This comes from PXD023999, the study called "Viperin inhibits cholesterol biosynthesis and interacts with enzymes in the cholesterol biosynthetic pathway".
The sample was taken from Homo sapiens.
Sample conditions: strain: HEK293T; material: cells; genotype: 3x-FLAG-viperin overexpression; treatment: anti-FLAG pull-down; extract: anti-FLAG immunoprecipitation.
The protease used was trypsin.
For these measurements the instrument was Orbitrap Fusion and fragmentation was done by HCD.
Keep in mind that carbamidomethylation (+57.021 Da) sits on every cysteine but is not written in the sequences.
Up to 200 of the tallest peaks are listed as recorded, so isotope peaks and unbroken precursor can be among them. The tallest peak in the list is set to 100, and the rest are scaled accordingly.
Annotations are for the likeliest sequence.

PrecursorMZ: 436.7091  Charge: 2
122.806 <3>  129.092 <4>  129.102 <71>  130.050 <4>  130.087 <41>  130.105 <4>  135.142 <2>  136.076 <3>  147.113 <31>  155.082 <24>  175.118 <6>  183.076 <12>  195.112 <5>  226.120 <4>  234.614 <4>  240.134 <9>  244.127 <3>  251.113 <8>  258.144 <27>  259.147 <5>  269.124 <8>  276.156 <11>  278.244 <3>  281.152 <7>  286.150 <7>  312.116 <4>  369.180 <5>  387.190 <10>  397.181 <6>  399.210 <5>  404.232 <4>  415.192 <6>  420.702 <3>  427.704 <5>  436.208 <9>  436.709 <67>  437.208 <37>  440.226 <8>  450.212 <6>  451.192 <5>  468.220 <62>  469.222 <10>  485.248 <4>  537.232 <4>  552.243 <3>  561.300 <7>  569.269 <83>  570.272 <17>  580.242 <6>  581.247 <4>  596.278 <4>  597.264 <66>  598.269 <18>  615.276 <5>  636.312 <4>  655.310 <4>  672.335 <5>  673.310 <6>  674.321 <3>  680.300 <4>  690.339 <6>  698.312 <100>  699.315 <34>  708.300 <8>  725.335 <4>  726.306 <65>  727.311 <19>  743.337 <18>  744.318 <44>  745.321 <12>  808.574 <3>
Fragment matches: a6 = 698.312, a5 = 569.269, y1-H2O = 129.102, parent++ = 436.709, b5 = 597.264, b6 = 726.306, b4 = 468.220, y1-NH3 = 130.087, parent++ isotope = 437.208, a6 isotope = 699.315, y1 = 147.113, y2-H2O = 258.144, a2 = 155.082, b6 isotope = 727.311, b5 isotope = 598.269, a5 isotope = 570.272, b2 = 183.076, y2 = 276.156, b4 isotope = 469.222, y3-H2O = 387.190, a4 = 440.226, b6-H2O = 708.300, int ER = 286.150, y4 = 561.300, y4++ = 281.152, y5-NH3 = 673.310, int ERE = 415.192, b5-NH3 = 580.242, int ERE-H2O = 397.181, y5 = 690.339, b4-H2O = 450.212, b4-NH3 = 451.192, y5-H2O = 672.335, parent-H2O++ = 427.704, y2-H2O isotope = 259.147, b4++ = 234.614, b3 = 312.116, b5-NH3 isotope = 581.247, y1-H2O isotope = 130.105
Match: (-17.03)-QAEREEK
Confidence in the match: near certain, 99%
Theoretical neutral mass: 871.4036 Da
Matched intensity: 82%
Bonds covered: 5 of 6
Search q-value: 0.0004
Organism: Homo sapiens
Order not fixed by the main ion series: Q1-A2